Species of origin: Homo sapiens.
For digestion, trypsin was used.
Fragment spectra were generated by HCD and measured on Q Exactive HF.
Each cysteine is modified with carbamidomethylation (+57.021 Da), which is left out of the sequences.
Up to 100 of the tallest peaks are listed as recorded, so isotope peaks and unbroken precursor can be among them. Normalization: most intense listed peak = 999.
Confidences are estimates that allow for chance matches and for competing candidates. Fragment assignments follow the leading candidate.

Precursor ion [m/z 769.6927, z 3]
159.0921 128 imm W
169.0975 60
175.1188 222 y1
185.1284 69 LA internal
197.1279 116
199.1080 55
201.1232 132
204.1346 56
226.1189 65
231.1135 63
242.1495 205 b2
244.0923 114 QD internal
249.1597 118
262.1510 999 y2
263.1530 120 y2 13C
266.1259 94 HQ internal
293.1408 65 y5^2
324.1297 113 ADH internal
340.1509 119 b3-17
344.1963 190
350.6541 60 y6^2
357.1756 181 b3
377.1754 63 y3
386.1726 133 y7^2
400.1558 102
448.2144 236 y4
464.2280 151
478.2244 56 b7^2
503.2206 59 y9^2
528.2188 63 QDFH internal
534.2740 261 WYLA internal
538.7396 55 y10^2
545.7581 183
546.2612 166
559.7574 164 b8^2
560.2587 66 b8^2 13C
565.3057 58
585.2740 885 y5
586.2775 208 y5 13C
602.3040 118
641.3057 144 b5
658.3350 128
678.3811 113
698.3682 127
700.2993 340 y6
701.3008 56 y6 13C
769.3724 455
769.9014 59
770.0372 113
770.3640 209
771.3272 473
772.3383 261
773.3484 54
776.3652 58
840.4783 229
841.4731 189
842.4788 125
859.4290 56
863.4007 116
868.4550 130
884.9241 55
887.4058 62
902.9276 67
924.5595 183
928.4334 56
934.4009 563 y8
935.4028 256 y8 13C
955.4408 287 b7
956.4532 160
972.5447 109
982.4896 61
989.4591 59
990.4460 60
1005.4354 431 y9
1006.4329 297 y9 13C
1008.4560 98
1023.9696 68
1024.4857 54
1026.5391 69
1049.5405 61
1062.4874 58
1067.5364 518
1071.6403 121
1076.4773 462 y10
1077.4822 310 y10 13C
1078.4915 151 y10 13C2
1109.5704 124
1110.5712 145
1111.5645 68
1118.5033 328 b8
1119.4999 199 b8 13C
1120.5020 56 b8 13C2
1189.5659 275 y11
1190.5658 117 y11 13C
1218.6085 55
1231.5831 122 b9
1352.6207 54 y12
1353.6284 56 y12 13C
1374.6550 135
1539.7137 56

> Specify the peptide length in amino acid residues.
19 residues long.

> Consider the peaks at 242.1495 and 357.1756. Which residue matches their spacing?
Taking the difference yields 115.0261, in agreement with aspartate (D), residue mass 115.0269.

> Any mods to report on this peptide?
No modifications to list.

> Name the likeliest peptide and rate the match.
LQDFHQWYLAAYADHADSR
Estimated confidence: 99%